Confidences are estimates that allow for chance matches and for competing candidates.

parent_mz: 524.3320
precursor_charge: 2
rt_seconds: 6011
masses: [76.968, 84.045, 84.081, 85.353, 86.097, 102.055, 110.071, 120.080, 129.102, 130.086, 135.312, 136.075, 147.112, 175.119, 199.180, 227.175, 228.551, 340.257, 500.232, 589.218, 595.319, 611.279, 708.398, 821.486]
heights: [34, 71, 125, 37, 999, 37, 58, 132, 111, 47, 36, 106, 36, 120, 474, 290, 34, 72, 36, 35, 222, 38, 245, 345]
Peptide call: IIILTTFAR
Certainty: very strong
Modified residues: none
Molecular formula: C50H86N12O12
Calculated monoisotopic mass: 1046.6488 Da
Precursor error: +0.6 ppm
Matched intensity: 78%
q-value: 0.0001
From protein: Two-component response regulator (DesK) (BATR1942_08265, A0ABN3ZCM0)
Organism: Bacillus atrophaeus
Observed mass: 1046.649 Da
Stretches of unproven order: T5-A8
Explained peaks:
86.097,imm. L/I
120.080,imm. F
175.119,y1
199.180,a2
227.175,b2
340.257,b3
595.319,y5
708.398,y6
821.486,y7

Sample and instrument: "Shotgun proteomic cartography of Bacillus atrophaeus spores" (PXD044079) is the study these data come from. The biological source of the sample is Bacillus atrophaeus ATCC 9372. Sample conditions: strain: ATCC 9372; material: spores; extract: SDS-PAGE single band, trypsin digest. The peptides come from proteins digested with trypsin. Instrument used: Q Exactive HF.